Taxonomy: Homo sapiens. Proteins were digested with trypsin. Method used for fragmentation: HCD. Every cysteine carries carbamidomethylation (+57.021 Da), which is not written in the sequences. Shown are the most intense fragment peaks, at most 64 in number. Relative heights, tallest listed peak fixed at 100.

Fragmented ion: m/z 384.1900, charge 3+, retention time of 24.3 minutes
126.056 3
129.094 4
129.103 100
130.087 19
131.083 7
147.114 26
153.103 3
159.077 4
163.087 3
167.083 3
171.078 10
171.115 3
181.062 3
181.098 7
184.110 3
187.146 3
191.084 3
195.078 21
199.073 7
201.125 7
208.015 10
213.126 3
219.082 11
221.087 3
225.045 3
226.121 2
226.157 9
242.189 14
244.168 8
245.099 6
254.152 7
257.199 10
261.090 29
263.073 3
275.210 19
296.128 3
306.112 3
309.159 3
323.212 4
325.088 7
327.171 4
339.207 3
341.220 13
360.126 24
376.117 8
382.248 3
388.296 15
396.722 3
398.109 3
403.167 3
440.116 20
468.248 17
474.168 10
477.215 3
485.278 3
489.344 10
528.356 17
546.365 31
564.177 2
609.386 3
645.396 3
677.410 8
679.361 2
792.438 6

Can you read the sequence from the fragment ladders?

The 3+ precursor at m/z 384.1900 corresponds to a neutral mass of 1149.548 Da.

y fragments, read from the C-terminus, starting with one water and one proton (19.018):
y1 147.114: +128.096 = K
y2 275.210: +128.096 = K
y3 388.296: +113.086 = L/I
y4 489.344: +101.048 = T
y5 546.365: +57.021 = G
y6 677.410: +131.045 = M
y7 792.438: +115.028 = D
End of the y ladder to MH+: 358.12 = residues not identified by this step

Together the steps give (358.12 Da)DMGTLKK, with each open stretch written as its mass. Read L as L or I.

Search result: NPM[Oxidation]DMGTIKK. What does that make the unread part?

358.12 = NPM[Oxidation] (calculated 358.131)
The peptide's calculated mass is 1149.552 Da.

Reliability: 90%
Peak assignments: 129.103 -> y1-H2O; 546.365 -> y5; 147.114 -> y1; 360.126 -> PM[Oxidation]D internal; 195.078 -> b2-NH3; 130.087 -> y1-NH3; 275.210 -> y2; 528.356 -> y5-H2O; 388.296 -> y3; 474.168 -> b4; 257.199 -> y2-H2O; 489.344 -> y4; 677.410 -> y6; 792.438 -> y7; 396.722 -> y7^2; 339.207 -> y6^2; 184.110 -> a2